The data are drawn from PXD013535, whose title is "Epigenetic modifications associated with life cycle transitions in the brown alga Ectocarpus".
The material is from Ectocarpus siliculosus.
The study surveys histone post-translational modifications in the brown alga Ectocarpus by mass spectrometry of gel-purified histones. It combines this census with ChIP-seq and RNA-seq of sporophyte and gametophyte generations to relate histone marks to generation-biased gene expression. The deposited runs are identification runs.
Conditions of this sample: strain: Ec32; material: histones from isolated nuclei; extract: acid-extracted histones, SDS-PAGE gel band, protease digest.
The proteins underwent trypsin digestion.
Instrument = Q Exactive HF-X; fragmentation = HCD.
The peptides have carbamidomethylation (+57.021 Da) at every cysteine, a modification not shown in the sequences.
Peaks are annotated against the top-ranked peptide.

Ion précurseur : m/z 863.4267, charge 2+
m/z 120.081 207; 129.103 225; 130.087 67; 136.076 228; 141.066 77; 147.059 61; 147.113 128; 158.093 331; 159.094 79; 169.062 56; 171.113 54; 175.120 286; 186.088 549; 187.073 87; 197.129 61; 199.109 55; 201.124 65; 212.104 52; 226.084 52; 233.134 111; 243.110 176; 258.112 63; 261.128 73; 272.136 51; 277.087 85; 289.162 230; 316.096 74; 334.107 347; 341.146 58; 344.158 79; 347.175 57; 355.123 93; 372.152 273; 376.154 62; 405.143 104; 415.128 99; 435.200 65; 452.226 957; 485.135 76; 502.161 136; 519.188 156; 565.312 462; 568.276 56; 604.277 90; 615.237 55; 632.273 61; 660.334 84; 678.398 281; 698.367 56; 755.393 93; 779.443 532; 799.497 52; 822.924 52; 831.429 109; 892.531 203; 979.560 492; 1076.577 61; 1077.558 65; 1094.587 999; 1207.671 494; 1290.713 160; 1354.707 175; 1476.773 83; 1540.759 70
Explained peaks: 175.120 -> y1 +R, 289.162 -> y2 +N, 452.226 -> y3 +Y, 565.312 -> y4 +I, 678.398 -> y5 +L, 779.443 -> y6 +T, 892.531 -> y7 +L, 979.560 -> y8 +S, 1094.587 -> y9 +D, 1207.671 -> y10 +I, 1354.707 -> y11 +M[Oxidation], 1540.759 -> y13 +GE, 186.088 -> b2 +NA, 243.110 -> b3 +G, 372.152 -> b4 +E, 519.188 -> b5 +M[Oxidation], 632.273 -> b6 +I, 272.136 -> y2-17, 435.200 -> y3-17, 1076.577 -> y9-18, 1077.558 -> y9-17, 1290.713 -> y11-64, 1476.773 -> y13-64, 169.062 -> b2-17, 226.084 -> b3-17, 355.123 -> b4-17, 502.161 -> b5-17, 568.276 -> b6-64, 158.093 -> a2, 344.158 -> a4, 604.277 -> a6, 831.429 -> prec-64^2+, 187.073 -> GE internal, 201.124 -> SL internal, 233.134 -> M[Oxidation]I-28 internal, 261.128 -> M[Oxidation]I internal, 277.087 -> EM[Oxidation] internal, 316.096 -> GEM[Oxidation]-18 internal, 334.107 -> GEM[Oxidation] internal, 376.154 -> M[Oxidation]ID internal, 405.143 -> AGEM[Oxidation] internal, 136.076 -> Y immonium
Proposed peptides:
#1 NAGEM[Oxidation]IDSLTLIYNR (confidence 0.99)
Modifications: oxidation on M5
Precursor error: -0.9 ppm
Intensity explained: 83%
Precursor neutral mass: 1724.839 Da